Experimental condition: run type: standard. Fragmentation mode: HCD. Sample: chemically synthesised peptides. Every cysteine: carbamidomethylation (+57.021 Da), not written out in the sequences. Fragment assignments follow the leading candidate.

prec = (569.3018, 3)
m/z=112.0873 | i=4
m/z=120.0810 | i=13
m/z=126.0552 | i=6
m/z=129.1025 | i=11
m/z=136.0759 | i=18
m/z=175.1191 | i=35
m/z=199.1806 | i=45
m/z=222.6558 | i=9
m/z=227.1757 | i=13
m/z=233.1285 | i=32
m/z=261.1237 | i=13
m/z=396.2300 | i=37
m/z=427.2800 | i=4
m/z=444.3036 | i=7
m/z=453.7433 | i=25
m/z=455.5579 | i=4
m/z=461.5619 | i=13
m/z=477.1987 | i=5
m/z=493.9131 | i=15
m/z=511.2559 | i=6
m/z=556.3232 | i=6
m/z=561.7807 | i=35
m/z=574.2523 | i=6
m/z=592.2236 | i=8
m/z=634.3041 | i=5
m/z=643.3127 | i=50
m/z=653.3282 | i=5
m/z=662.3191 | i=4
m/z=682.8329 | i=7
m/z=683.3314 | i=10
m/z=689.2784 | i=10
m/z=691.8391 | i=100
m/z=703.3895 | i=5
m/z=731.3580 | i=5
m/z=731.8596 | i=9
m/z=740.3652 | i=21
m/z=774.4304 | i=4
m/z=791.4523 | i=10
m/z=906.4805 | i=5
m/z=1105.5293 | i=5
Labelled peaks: y1 +R (175.1191) | y3 +IR (444.3036) | y3++ (222.6558) | y6 +AFE (791.4523) | y6++ (396.2300) | y7 +D (906.4805) | y7++ (453.7433) | y8++ +D (511.2559) | y9++ +T (561.7807) | y10++ +Y (643.3127) | y11++ +P (691.8391) | y11+++ (461.5619) | y12++ +P (740.3652) | y12+++ (493.9131) | b2 +II (227.1757) | y3-NH3 (427.2800) | y4-NH3 (556.3232) | y5-NH3 (703.3895) | y6-NH3 (774.4304) | y9-NH3 (1105.5293) | y10-H2O++ (634.3041) | y11-H2O++ (682.8329) | y11-NH3++ (683.3314) | y12-H2O++ (731.3580) | a2 (199.1806) | int PY-CO (233.1285) | int PY (261.1237) | int PYTD (477.1987) | int PPYTD (574.2523) | int PYTDD (592.2236) | int PPYTDD (689.2784) | immonium R-NH3 (112.0873) | immonium F (120.0810) | immonium Y (136.0759)
Possible identities:
  IIPPYTDDAFEIRR [almost certain]
PTMs: none
Elemental formula: C78H120N20O23
Theoretical neutral mass: 1704.8835 Da
Measured neutral mass: 1704.884 Da
Order not fixed by the main ion series: A9-E11, I12-R13